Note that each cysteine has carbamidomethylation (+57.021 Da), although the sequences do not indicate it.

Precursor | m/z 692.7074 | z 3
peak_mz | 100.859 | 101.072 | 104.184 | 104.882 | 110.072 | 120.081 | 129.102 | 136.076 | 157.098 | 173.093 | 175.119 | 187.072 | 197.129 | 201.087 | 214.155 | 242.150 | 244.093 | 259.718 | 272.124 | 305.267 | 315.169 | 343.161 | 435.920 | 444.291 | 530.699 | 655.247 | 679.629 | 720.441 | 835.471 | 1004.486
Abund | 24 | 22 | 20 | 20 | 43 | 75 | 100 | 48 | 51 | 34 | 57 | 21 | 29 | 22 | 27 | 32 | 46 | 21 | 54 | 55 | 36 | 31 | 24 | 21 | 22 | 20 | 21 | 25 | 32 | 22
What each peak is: y1 +R = 175.12, y4 +GVL = 444.29, y6 +YL = 720.44, y7 +D = 835.47, b2 +VG = 157.10, b3 +D = 272.12, b4 +A = 343.16, a2 = 129.10, a4 = 315.17, internal GDA = 244.09, imm Q = 101.07, imm Y = 136.08
Hits:
1. VGDAIQLTNSNKDYLGVLR: 0.90
Modified residues: none
Elemental formula: C90H150N26O30
Theoretical neutral mass: 2075.1011 Da
Precursor mass error: -0.4 ppm
Share of listed intensity explained: 50%
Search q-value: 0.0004
Order taken from the database: V1-G2, I5-K12, Y14-L15, G16-L18

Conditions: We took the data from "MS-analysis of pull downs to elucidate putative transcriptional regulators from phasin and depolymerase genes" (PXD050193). Source organism: Cupriavidus necator H16. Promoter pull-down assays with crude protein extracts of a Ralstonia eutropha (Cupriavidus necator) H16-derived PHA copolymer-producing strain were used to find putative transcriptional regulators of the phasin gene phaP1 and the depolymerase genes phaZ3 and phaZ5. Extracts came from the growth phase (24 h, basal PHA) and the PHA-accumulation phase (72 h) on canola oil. Sample conditions: strain: Re2058/pCB113 (derived from H16); material: promoter pull-down eluate from crude protein extract; medium: mineral salts medium with canola oil and urea; treatment: promoter DNA pull-down. Protease used: trypsin. Data acquired on Q Exactive HF. Charge deconvolution was applied to those fragments whose charge was readable.